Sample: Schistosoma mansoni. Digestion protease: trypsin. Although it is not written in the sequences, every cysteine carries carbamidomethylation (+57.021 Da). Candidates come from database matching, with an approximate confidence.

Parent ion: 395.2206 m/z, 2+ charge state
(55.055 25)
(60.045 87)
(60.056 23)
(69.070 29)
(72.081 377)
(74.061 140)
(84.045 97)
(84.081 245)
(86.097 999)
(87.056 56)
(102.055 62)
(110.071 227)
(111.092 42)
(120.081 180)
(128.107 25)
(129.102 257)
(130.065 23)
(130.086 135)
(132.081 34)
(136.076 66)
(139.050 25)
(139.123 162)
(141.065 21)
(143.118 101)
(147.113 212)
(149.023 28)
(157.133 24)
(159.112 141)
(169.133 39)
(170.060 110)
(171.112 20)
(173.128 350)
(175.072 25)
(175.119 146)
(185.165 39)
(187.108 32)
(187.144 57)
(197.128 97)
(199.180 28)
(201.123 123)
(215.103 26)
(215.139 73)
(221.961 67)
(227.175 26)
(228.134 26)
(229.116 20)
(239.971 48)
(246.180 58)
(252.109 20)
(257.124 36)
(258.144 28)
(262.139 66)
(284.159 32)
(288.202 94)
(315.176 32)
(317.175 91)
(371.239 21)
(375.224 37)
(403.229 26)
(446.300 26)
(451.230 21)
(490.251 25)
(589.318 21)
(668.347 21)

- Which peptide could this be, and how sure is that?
  SIVDLDK (confidence 98%)

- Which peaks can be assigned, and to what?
  imm. L/I = 86.097, imm. V = 72.081, a2 = 173.128, y1-H2O = 129.102, imm. K-NH3 = 84.081, y1 = 147.113, y1-NH3 = 130.086, b2 = 201.123, a1 = 60.045, y2 = 262.139, y3 = 375.224, internal VD-CO = 187.108, internal VD = 215.103, y4 = 490.251, y5 = 589.318, internal DL = 229.116